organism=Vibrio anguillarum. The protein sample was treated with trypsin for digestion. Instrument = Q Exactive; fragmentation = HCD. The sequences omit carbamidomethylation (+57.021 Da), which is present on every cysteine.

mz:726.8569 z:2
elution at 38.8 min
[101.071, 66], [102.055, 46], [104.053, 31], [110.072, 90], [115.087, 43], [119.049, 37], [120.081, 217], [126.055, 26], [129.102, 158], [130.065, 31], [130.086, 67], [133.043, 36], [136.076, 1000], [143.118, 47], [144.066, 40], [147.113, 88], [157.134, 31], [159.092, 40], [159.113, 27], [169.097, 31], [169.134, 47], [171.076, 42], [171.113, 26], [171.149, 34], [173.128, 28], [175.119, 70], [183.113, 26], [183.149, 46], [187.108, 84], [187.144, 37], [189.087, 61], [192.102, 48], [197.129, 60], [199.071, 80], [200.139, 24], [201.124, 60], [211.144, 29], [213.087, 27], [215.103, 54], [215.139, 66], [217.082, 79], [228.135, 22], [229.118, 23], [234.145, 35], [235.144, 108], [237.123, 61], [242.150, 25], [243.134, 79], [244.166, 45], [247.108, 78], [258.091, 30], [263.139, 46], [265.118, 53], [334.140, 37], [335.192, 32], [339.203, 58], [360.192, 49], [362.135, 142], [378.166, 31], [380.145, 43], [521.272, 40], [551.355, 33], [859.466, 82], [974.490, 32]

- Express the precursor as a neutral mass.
  It is 1451.699 Da, since (m/z − 1.00728) × 2 gives that value.

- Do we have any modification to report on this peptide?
  No, none to report.

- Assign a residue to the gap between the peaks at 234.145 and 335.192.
  For a gap of 101.047, the match is threonine (T), with residue mass 101.048.

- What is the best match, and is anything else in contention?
  #1 DTYVDPLQWTSK (confident)

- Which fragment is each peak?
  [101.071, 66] imm(Q), [102.055, 46] ?, [104.053, 31] ?, [110.072, 90] ?, [115.087, 43] ?, [119.049, 37] ?, [120.081, 217] ?, [126.055, 26] ?, [129.102, 158] y(1)-H2O, [130.065, 31] ?, [130.086, 67] y(1)-NH3, [133.043, 36] ?, [136.076, 1000] imm(Y), [143.118, 47] ?, [144.066, 40] ?, [147.113, 88] y(1), [157.134, 31] ?, [159.092, 40] imm(W), [159.113, 27] ?, [169.097, 31] ?, [169.134, 47] ?, [171.076, 42] ?, [171.113, 26] ?, [171.149, 34] ?, [173.128, 28] ?, [175.119, 70] ?, [183.113, 26] ?, [183.149, 46] int. PL-CO, [187.108, 84] int. VD-CO, [187.144, 37] ?, [189.087, 61] a(2), [192.102, 48] ?, [197.129, 60] ?, [199.071, 80] b(2)-H2O, [200.139, 24] ?, [201.124, 60] ?, [211.144, 29] int. PL, [213.087, 27] int. DP, [215.103, 54] int. VD, [215.139, 66] ?, [217.082, 79] b(2), [228.135, 22] ?, [229.118, 23] ?, [234.145, 35] y(2), [235.144, 108] int. YV-CO, [237.123, 61] int. TY-CO, [242.150, 25] int. LQ, [243.134, 79] ?, [244.166, 45] ?, [247.108, 78] int. TY-H2O, [258.091, 30] ?, [263.139, 46] int. YV, [265.118, 53] int. TY, [334.140, 37] ?, [335.192, 32] y(3), [339.203, 58] int. PLQ, [360.192, 49] ?, [362.135, 142] b(3)-H2O, [378.166, 31] int. YVD, [380.145, 43] b(3), [521.272, 40] y(4), [551.355, 33] ?, [859.466, 82] y(7), [974.490, 32] y(8)

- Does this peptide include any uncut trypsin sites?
  Count: 0.

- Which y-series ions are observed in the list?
  y1, y2, y3, y4, y7 and y8.

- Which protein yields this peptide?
  Phosphoenolpyruvate carboxykinase (ATP) (pckA, A0A191W0T9), residues 499 to 510.